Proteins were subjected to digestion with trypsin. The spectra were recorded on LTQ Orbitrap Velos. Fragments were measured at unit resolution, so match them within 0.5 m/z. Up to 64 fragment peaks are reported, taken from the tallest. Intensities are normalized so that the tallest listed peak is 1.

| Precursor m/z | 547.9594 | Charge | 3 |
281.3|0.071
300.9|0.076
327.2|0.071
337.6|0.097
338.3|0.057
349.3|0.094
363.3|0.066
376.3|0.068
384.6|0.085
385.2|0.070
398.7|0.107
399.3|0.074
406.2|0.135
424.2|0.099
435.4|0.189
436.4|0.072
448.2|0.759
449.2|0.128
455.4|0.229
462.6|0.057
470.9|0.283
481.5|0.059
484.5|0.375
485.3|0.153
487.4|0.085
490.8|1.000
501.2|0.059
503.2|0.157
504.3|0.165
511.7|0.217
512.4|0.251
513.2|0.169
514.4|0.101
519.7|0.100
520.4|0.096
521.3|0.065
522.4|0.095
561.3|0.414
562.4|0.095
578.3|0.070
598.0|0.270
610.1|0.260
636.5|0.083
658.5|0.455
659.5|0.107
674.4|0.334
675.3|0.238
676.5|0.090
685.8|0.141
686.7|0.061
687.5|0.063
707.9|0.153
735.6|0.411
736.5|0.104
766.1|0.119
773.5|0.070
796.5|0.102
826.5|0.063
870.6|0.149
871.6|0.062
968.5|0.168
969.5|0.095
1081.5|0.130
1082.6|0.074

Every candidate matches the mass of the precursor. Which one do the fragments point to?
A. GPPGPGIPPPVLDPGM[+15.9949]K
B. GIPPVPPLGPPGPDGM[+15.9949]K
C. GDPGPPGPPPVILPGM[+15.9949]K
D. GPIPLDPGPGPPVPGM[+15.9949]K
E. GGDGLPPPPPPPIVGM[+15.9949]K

Answer: C (GDPGPPGPPPVILPGM[+15.9949]K). A count of matched b and y ions gives 7 for A, 7 for B, 20 for C, 3 for D and 0 for E.

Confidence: near certain, 99%
Annotated peaks: y4 448.2, y5²⁺ 281.3, y6 674.4, y7 773.5, y8 870.6, y12²⁺ 610.1, y13²⁺ 658.5, y15²⁺ 735.6, b4 327.2, b5 424.2, b7 578.3, b10²⁺ 435.4, b11 968.5, b12 1081.5, b13²⁺ 598.0, b5-H2O 406.2, b6-H2O 503.2, y9²⁺ or b11²⁺ 484.5, y5 or y11²⁺ 561.3, y4 isotope 449.2, y8 isotope 871.6, b11 isotope 969.5, b12 isotope 1082.6